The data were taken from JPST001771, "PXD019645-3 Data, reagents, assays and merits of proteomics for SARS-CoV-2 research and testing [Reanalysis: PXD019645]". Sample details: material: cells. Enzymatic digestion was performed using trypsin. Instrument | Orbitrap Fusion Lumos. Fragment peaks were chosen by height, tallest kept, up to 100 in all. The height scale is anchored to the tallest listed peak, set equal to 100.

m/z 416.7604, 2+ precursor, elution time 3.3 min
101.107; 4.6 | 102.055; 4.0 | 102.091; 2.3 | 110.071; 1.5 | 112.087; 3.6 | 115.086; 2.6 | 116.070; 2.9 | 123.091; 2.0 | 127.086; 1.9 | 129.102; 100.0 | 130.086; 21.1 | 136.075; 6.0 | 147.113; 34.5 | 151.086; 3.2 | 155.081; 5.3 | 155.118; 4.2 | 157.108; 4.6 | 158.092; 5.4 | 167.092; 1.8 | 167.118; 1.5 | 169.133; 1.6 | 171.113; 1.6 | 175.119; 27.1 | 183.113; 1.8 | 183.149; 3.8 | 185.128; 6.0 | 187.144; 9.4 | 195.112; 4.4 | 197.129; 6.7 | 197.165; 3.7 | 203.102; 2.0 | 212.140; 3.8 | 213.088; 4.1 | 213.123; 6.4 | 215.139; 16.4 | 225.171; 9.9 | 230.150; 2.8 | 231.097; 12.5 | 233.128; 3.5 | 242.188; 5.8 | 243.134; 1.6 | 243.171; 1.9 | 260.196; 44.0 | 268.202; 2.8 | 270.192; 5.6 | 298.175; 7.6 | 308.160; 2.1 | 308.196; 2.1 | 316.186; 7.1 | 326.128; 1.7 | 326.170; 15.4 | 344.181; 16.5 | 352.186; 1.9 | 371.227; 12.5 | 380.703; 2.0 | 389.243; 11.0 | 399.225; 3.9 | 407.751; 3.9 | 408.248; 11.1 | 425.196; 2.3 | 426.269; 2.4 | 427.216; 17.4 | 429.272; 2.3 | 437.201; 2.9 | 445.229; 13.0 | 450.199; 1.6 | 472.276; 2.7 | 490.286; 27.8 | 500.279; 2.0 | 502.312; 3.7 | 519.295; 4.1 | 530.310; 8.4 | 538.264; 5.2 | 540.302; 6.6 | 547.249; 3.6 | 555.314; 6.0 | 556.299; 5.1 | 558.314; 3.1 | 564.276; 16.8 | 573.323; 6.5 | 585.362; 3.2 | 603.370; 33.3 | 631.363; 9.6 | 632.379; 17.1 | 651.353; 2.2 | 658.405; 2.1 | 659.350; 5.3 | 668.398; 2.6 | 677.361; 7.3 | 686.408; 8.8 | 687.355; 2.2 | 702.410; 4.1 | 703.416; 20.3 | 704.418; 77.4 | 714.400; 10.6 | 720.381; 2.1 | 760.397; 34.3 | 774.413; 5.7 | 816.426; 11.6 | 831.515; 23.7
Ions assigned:
147.113: y1+ +K
260.196: y2+ +L
389.243: y3+ +E
490.286: y4+ +T
603.370: y5+ +L
704.418: y6+ +T
230.150: b2+ +KT
573.323: b5+ +LTE
686.408: b6+ +L
129.102: y1-H2O+
130.086: y1-NH3+
242.188: y2-H2O+
243.171: y2-NH3+
371.227: y3-H2O+
472.276: y4-H2O+
585.362: y5-H2O+
212.140: b2-H2O+
213.123: b2-NH3+
426.269: b4-H2O+
555.314: b5-H2O+
556.299: b5-NH3+
668.398: b6-H2O+
101.107: a1+
407.751: p-H2O++
408.248: p-NH3++
298.175: TLT-H2O internal
316.186: TLT internal
326.170: LTE-H2O internal
344.181: LTE internal
445.229: TLTE internal
102.055: E immonium
Top hit: KTLTELK - 99%
Modified residues: none
Elemental formula: C37H69N9O12
Monoisotopic mass: 831.5066 Da
Precursor error: -0.4 ppm
Share of listed intensity explained: 54%
Measured neutral mass: 831.506 Da
Order not shown by the fragments: none